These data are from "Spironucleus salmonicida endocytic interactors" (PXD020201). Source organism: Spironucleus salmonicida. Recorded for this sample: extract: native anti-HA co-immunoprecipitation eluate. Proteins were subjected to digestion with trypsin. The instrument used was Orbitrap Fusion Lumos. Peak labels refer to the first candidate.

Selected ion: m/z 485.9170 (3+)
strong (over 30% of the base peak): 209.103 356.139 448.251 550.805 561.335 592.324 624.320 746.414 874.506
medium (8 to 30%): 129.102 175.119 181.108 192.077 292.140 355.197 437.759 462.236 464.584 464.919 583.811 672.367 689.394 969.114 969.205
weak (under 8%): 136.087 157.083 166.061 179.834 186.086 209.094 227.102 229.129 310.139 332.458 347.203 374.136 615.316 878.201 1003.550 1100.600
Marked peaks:
  175.119 y1
  347.203 y3
  448.251 y4
  561.335 y5
  689.394 y6
  746.414 y7
  874.506 y8
  437.759 y8++
  1003.550 y9
  1100.600 y10
  550.805 y10++
  624.320 y11++
  462.236 y12+++
  209.103 b2
  356.139 b3
  227.102 b4++
  229.129 y2-NH3
  672.367 y6-NH3
  592.324 y11-CH4SO++
  615.316 y11-H2O++
  292.140 b3-CH4SO
  181.108 a2
  464.584 parent-CH4SO+++
  186.086 int(GQ)
  355.197 int(PEK)
  374.136 int(M[+15.9949]PE)
Peptide: AHM[+15.9949]PEKGQITTAR (secure, 99%)
Modifications: oxidation on M3
Chemical formula: C60H102N20O20S
Mass error: -0.6 ppm
Share of listed intensity explained: 86%
Backbone bonds with an ion: 11 of 12
Protein match: Eukaryotic translation initiation factor 2 alpha subunit (SS50377_11376, V6LW02)
Measured neutral mass: 1454.729 Da
Order not fixed by the main ion series: T11-A12